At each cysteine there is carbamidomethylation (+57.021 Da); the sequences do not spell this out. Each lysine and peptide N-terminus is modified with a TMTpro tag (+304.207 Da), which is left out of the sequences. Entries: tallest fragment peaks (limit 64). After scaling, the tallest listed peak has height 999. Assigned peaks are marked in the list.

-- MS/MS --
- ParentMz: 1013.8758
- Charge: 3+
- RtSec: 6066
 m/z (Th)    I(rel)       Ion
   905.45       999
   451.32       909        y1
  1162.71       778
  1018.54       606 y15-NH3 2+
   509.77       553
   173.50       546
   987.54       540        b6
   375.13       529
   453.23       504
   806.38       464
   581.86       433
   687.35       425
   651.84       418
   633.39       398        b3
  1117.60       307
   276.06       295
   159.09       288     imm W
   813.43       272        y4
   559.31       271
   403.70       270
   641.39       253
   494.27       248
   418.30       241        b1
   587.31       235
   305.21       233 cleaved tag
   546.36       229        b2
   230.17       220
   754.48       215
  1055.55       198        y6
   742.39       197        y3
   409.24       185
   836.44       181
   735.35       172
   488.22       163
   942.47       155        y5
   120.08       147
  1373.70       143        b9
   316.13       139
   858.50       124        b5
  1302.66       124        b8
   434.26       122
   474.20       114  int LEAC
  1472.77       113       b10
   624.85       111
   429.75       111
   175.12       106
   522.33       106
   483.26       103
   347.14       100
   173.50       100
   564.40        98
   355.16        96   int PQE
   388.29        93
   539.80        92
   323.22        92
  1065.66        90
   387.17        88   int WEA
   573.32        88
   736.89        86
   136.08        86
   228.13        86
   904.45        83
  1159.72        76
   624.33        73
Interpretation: IQSPQEWEAVQALTVLEACMK
How sure: 0.99
Competing matches: n/a
PTMs: only the fixed ones | Chemical formula: C122[13C]14H221N29[15N]4O40S2 | Calculated mass: 3038.6066 Da | Explained intensity: 32% | Backbone bonds with an ion: 13 of 20 | Observed mass: 3038.606 Da | Residues the ladder does not order: P4-Q5, W7-E8, Q11-V15, C19-M20

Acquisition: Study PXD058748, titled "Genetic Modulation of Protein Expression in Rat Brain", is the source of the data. Species sampled: Rattus norvegicus. Experimental condition: material: whole brain. The digestion used trypsin. Instrument used: Orbitrap Fusion. Fragmentation used: HCD.